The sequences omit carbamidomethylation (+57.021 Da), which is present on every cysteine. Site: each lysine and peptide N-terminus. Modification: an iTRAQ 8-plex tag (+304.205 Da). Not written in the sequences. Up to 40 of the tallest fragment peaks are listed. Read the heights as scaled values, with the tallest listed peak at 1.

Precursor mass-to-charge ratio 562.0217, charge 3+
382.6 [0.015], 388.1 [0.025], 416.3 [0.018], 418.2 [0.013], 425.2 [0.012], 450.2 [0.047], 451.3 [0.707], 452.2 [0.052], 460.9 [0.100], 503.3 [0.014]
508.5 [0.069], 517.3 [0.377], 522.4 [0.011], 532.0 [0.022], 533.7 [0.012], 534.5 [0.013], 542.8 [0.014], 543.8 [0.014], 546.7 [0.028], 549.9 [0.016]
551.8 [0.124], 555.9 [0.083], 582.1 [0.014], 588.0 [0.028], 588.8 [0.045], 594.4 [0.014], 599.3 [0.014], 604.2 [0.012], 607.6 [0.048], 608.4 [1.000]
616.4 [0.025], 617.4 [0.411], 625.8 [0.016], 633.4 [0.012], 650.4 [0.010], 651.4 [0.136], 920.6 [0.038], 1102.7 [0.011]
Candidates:
* IVSSTGALSLK	99%
PTMs: only the fixed ones
Formula: C61[13C]14H134N18[15N]2O22
Monoisotopic mass: 1683.0392 Da
Mass error: +2.4 ppm
Explained intensity: 86%
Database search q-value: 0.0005
Organism: Saccharomyces cerevisiae
Observed mass: 1683.043 Da
Order taken from the database: I1-A7, S9-L10
Fragment ions:
382.6 [0.015] "unknown", 388.1 [0.025] "unknown", 416.3 [0.018] "unknown", 418.2 [0.013] "unknown", 425.2 [0.012] "unknown", 450.2 [0.047] "unknown", 451.3 [0.707] "y1", 452.2 [0.052] "y1 isotope", 460.9 [0.100] "b7^2+", 503.3 [0.014] "unknown"
508.5 [0.069] "b8-H2O^2+", 517.3 [0.377] "b2 or b8^2+", 522.4 [0.011] "unknown", 532.0 [0.022] "y8-H2O^2+", 533.7 [0.012] "unknown", 534.5 [0.013] "unknown", 542.8 [0.014] "unknown", 543.8 [0.014] "unknown", 546.7 [0.028] "unknown", 549.9 [0.016] "unknown"
551.8 [0.124] "b9-H2O^2+", 555.9 [0.083] "parent-H2O^3+", 582.1 [0.014] "unknown", 588.0 [0.028] "unknown", 588.8 [0.045] "unknown", 594.4 [0.014] "unknown", 599.3 [0.014] "unknown", 604.2 [0.012] "unknown", 607.6 [0.048] "unknown", 608.4 [1.000] "b10-H2O^2+"
616.4 [0.025] "unknown", 617.4 [0.411] "b10^2+", 625.8 [0.016] "unknown", 633.4 [0.012] "unknown", 650.4 [0.010] "unknown", 651.4 [0.136] "y3", 920.6 [0.038] "b7", 1102.7 [0.011] "unknown"

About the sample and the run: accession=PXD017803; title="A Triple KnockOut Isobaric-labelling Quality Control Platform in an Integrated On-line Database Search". Taxon: Saccharomyces cerevisiae. The study presents a quality control platform for isobaric-tag (TMTpro) quantification built on a Triple Knock-Out yeast digest standard, in which knockout channels reveal ratio compression from ion interference. Labelled standard digests are acquired with different acquisition methods to compare interference and instrument performance. Yeast digests labelled with TMTpro following the SL-TMT protocol; analysed on Orbitrap Fusion/Fusion Lumos by real-time search SPS-MS3 or high-resolution MS2. The sample was digested using trypsin. Ions fragmented via CID. MS2 resolution: low (0.5 m/z tolerance).